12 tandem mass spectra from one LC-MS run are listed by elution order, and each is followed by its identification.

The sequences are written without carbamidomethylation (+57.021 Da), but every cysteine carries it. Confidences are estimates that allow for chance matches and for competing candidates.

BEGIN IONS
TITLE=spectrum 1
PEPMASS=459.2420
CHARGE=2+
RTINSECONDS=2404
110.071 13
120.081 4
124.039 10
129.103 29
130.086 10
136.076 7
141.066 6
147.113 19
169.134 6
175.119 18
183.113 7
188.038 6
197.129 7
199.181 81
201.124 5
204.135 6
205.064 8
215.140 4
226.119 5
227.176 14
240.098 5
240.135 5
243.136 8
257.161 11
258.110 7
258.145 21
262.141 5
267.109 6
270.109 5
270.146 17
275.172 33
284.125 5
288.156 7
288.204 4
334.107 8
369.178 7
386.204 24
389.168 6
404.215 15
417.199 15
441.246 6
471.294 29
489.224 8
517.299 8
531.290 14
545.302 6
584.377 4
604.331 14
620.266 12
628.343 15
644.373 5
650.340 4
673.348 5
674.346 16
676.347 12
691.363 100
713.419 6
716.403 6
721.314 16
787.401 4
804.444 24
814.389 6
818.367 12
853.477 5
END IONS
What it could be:
- GM[Oxidation]EIPVAGK [99%]
Matched intensity: 24% | Bond coverage: 6 of 8 | From protein: VWFA domain-containing protein (g.33904, A0A1B6GTQ8) | Residues the ladder does not order: G1-M2, P5-V6
Matched peaks:
129.103: y1-H2O
130.086: y1-NH3
141.066: b2-CH4SO
147.113: y1
204.135: y2
205.064: b2
257.161: y3-H2O
258.145: y3-NH3
270.109: b3-CH4SO
275.172: y3
334.107: b3
471.294: y5
584.377: y6
713.419: y7

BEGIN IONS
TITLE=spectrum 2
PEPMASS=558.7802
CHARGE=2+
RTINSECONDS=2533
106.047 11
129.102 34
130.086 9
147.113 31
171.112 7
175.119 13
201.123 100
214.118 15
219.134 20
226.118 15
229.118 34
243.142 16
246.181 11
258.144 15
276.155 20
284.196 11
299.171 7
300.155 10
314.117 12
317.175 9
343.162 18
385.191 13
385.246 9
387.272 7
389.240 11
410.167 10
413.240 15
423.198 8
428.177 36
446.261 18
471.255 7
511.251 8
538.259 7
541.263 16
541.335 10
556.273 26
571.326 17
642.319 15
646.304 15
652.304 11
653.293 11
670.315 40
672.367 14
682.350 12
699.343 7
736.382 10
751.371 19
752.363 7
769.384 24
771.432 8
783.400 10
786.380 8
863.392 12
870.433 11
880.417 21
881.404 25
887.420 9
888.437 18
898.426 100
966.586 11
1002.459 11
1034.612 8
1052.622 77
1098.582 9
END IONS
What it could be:
- DLNKPNSEIS [99%]
Matched intensity: 43% | Bond coverage: 6 of 9 | Residues the ladder does not order: D1-L2, P5-N6, I9-S10
Matched peaks:
201.123: a2
219.134: y2
229.118: b2
343.162: b3
385.191: b7^2
428.177: internal-PNSE
471.255: b4
541.263: internal-PNSEI
646.304: y6
682.350: b6
751.371: b7-H2O
752.363: b7-NH3
769.384: b7
870.433: y8-H2O
880.417: b8-H2O
881.404: b8-NH3
888.437: y8
898.426: b8

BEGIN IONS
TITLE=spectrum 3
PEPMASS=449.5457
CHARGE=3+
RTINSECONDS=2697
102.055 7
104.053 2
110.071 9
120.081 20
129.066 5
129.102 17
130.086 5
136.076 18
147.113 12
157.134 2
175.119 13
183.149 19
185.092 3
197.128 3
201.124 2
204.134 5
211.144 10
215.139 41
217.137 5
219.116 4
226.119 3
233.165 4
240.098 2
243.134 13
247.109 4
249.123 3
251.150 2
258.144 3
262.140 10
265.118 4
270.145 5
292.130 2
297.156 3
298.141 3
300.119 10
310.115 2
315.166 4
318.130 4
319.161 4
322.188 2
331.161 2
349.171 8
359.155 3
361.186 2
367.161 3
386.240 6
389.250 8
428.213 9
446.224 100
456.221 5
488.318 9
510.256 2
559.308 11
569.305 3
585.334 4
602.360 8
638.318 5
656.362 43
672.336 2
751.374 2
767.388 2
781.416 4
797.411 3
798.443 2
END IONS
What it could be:
- EQYEEVLHGDK [90%]
Matched intensity: 18% | Bond coverage: 6 of 10 | From protein: Uncharacterized protein (g.21069, A0A1B6ENF8) | Residues the ladder does not order: E1-E4, E5-V6
Matched peaks:
102.055: a1
110.071: imm. H
129.102: y1-H2O
130.086: y1-NH3
136.076: imm. Y
147.113: y1
240.098: b2-H2O
262.140: y2
319.161: y3
456.221: y4
569.305: y5
797.411: y7

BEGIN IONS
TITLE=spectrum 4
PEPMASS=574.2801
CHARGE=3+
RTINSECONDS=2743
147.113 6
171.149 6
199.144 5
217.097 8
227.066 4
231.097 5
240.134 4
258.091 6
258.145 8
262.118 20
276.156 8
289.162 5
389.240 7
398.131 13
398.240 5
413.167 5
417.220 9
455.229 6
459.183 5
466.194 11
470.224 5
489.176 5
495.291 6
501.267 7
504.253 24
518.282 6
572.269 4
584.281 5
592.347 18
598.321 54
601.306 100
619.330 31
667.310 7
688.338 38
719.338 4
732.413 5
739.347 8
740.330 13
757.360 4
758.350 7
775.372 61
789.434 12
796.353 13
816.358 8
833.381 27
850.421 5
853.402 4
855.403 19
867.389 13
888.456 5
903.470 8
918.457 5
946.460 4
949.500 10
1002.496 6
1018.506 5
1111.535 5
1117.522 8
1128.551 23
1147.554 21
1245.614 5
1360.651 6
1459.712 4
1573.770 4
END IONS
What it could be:
- FNVDKDNISSPSQGGR [99%]
Matched intensity: 46% | Bond coverage: 13 of 15 | From protein: Uncharacterized protein (g.27099, A0A1B6FKQ1) | Residues the ladder does not order: G14-R16
Matched peaks:
262.118: b2
289.162: y3
417.220: y4
459.183: b4-NH3
504.253: y5
584.281: y6-NH3
601.306: y6
688.338: y7
719.338: b6
757.360: y8-H2O
758.350: y8-NH3
775.372: y8
816.358: b7-NH3
833.381: b7
888.456: y9
946.460: b8
1002.496: y10
1117.522: y11
1245.614: y12
1360.651: y13
1459.712: y14
1573.770: y15
Looks chimeric with: QDNGITEIEK (2+, m/z 573.79): y1 147.113, y2 276.156, y3 389.240, y4 518.282, y5 619.330, y6 732.413, y7 789.434, y9 1018.506

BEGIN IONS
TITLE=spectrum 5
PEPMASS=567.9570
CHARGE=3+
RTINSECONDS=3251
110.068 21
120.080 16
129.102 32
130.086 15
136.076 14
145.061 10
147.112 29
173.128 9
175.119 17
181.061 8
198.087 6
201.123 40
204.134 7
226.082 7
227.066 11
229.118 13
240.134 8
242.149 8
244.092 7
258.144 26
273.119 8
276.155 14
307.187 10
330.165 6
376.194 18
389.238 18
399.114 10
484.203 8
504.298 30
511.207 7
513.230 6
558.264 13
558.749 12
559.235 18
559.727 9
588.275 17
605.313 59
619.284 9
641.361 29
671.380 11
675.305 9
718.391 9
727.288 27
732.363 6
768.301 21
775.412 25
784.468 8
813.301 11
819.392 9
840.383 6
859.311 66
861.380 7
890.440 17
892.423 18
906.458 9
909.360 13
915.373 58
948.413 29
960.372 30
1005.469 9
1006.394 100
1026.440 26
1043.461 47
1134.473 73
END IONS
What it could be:
- RPIHHLSWSPDGGSR [90%]
Matched intensity: 12% | Bond coverage: 8 of 14 | Residues the ladder does not order: R1-H4, P10-D11, G12-S14
Matched peaks:
175.119: y1
376.194: y4
504.298: b4
588.275: y6
641.361: b5
675.305: y7
861.380: y8
948.413: y9

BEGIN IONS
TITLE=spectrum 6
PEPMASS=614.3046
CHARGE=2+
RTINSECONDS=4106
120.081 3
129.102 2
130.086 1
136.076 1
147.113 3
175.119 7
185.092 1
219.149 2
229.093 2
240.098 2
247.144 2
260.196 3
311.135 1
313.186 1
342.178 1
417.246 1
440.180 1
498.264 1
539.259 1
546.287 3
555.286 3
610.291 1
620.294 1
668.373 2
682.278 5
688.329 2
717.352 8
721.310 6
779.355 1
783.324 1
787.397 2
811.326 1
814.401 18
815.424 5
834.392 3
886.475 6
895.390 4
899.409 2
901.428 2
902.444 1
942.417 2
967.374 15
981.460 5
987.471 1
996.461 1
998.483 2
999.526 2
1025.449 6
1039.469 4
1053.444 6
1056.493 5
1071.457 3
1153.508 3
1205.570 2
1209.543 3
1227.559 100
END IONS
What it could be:
- LDPSPPMWQR selected as M+1 [90%]
Matched intensity: 16% | Bond coverage: 6 of 9 | Residues the ladder does not order: L1-D2, M7-Q9
Matched peaks:
175.119: y1
620.294: y4
717.352: y5
814.401: y6
901.428: y7
981.460: y8-NH3
998.483: y8

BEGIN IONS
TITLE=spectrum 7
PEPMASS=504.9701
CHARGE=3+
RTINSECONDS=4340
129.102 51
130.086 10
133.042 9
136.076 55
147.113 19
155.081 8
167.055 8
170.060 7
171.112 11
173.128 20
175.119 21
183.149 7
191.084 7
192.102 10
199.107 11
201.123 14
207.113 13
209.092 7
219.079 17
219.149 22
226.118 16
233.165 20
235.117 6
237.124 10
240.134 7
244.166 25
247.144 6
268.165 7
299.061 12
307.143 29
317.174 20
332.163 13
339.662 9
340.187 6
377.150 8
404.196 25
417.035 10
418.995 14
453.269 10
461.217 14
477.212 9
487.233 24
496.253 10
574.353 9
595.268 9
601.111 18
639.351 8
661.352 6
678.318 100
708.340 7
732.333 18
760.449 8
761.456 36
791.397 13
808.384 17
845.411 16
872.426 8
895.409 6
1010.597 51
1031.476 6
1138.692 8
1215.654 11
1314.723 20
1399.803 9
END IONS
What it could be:
- LFNKPIELWKPK [90%]
Matched intensity: 19% | Bond coverage: 5 of 11 | From protein: GP-PDE domain-containing protein (g.30802, A0A1B6ETP9) | Residues the ladder does not order: F2-N3, P5-K10
Matched peaks:
129.102: y1-H2O
130.086: y1-NH3
147.113: y1
233.165: a2
244.166: y2
1010.597: y8
1138.692: y9
1399.803: y11

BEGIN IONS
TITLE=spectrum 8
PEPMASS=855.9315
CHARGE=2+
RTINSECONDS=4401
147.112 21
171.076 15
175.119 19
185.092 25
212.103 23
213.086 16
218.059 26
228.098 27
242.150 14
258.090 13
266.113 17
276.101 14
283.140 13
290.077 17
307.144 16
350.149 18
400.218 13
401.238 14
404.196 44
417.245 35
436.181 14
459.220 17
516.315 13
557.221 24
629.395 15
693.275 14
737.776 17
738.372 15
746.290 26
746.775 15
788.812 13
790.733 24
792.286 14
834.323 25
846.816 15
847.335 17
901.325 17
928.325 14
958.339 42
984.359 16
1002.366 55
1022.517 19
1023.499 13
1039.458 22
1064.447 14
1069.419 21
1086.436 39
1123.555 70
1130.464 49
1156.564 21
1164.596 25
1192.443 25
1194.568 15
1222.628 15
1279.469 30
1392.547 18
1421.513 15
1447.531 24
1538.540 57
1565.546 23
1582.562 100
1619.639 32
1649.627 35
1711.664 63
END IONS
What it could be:
- QTASTVTYDDLVNGVK [90%]
Matched intensity: 17% | Bond coverage: 7 of 15 | From protein: Uncharacterized protein (g.6044, A0A1B6GKF2) | Residues the ladder does not order: Q1-T5, Y8-D10, N13-V15
Matched peaks:
147.112: y1
212.103: b2-H2O
213.086: b2-NH3
283.140: b3-H2O
400.218: y4-NH3
417.245: y4
516.315: y5
629.395: y6
1022.517: y9
1064.447: b10-H2O
1123.555: y10
1222.628: y11

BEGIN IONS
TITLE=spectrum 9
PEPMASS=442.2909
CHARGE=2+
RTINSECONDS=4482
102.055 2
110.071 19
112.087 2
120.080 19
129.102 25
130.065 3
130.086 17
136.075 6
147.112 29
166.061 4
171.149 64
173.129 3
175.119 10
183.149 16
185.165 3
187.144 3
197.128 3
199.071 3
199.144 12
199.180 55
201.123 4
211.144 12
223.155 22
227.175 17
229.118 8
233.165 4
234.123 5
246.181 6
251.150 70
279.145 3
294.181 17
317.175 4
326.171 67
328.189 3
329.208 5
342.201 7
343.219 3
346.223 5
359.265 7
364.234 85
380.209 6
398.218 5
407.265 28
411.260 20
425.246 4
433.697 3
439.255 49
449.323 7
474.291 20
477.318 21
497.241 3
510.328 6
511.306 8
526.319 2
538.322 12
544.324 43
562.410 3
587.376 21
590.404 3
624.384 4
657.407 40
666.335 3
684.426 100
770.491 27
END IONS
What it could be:
- LLLHIFK [99%]
Matched intensity: 43% | Bond coverage: 6 of 6 | From protein: Calponin-homology (CH) domain-containing protein (g.31663, A0A1B6FQG1) | Residues the ladder does not order: none
Matched peaks:
110.071: imm. H
120.080: imm. F
129.102: y1-H2O
130.086: y1-NH3
147.112: y1
199.180: a2
227.175: b2
294.181: y2
329.208: y5^2
364.234: internal-LLH
398.218: internal-HIF
407.265: y3
449.323: a4
477.318: b4
544.324: y4
562.410: a5
590.404: b5
657.407: y5
770.491: y6

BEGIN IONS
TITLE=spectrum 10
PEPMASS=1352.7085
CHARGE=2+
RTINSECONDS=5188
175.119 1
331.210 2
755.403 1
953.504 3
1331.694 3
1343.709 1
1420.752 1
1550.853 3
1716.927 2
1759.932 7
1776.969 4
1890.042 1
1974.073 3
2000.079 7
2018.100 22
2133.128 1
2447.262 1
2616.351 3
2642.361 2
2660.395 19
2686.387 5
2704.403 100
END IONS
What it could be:
- TGVGWADQLPEIQVTRPTPTPEGVR [90%]
Matched intensity: 81% | Bond coverage: 10 of 24 | From protein: Uncharacterized protein (g.33526, A0A1B6EZ02) | Residues the ladder does not order: T1-V3, G4-A6, P10-E11, I12-R16, P17-T18, P19-E22, G23-V24
Matched peaks:
175.119: y1
331.210: y3
755.403: y7
953.504: y9
1343.709: precursor-H2O^2
1420.752: y13-NH3
1550.853: y14
1759.932: y16-NH3
1776.969: y16
1890.042: y17
2000.079: y18-H2O
2018.100: y18
2133.128: y19
2447.262: y22
2704.403: precursor

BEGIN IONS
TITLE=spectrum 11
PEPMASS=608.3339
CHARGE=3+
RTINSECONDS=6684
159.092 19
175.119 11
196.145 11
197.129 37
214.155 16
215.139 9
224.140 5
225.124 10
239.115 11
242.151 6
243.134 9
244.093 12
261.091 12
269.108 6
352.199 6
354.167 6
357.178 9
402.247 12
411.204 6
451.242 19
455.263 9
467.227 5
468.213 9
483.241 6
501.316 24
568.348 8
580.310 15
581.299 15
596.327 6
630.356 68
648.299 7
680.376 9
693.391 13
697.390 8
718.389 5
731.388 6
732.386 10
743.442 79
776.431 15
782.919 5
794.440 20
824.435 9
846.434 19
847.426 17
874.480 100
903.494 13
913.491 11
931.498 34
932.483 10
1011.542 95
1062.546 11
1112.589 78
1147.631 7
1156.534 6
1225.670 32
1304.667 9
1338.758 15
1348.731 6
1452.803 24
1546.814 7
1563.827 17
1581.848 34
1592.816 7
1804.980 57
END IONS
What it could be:
- QLENLLTHMIEVINR [99%]
Matched intensity: 74% | Bond coverage: 12 of 14 | From protein: Uncharacterized protein (g.31530, A0A1B6GWY4) | Residues the ladder does not order: Q1-L2, I13-N14
Matched peaks:
175.119: y1
197.129: internal-LT-H2O
214.155: a2
215.139: internal-LT
224.140: b2-H2O
225.124: b2-NH3
239.115: internal-TH
242.151: b2
243.134: internal-LE
244.093: internal-EN
269.108: internal-HM
352.199: internal-LTH
354.167: b3-NH3
357.178: internal-LEN
402.247: y3
467.227: b4-H2O
468.213: b4-NH3
483.241: internal-LTHM
501.316: y4
580.310: b5-H2O
581.299: b5-NH3
630.356: y5
693.391: b6-H2O
718.389: y12-NH3^2
743.442: y6
782.919: y13-NH3^2
794.440: b7-H2O
874.480: y7
931.498: b8-H2O
932.483: b8-NH3
1011.542: y8
1062.546: b9-H2O
1112.589: y9
1225.670: y10
1304.667: b11-H2O
1338.758: y11
1452.803: y12
1563.827: y13-H2O
1581.848: y13

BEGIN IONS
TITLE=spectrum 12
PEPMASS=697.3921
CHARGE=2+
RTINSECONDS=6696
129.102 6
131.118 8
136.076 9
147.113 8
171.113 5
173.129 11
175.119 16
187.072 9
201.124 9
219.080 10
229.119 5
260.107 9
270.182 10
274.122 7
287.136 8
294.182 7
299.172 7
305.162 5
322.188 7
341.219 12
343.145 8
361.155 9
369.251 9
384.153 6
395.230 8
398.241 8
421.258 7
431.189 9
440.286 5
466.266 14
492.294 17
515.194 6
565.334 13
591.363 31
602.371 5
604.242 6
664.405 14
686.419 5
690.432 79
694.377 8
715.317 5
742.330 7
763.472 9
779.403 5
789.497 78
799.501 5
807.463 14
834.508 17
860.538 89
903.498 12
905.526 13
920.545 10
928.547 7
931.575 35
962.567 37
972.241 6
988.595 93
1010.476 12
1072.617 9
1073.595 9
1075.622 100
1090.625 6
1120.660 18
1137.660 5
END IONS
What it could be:
- LCSLLLFEATVK [90%]
Matched intensity: 9% | Bond coverage: 6 of 11 | From protein: Fibrous sheath-interacting protein 2 (g.27574, A0A1B6EJS3) | Residues the ladder does not order: L1-C2, F7-V11
Matched peaks:
129.102: y1-H2O
147.113: y1
274.122: b2
343.145: b3-H2O
361.155: b3
395.230: y7-H2O^2
694.377: y6
807.463: y7
920.545: y8
1120.660: y10
Looks chimeric with: GDMQGAAVVVATFK (2+, m/z 697.36): y2 294.182, y4 466.266, y5 565.334, y6 664.405, y7 763.472, y8 834.508, y10 962.567, y11 1090.625

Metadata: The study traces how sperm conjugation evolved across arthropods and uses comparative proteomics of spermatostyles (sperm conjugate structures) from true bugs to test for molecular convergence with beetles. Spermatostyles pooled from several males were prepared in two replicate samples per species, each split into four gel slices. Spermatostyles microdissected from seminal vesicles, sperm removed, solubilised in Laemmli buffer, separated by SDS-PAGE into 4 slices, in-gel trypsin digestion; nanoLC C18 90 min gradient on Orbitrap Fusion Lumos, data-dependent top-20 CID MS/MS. Sample conditions: organism: Cuerna striata; material: spermatostyles (pooled from several males); extract: SDS-PAGE gel slice, in-gel tryptic digest; fraction: gel slice 2. Enzyme used for proteolysis: trypsin. Data were collected on Orbitrap Fusion Lumos.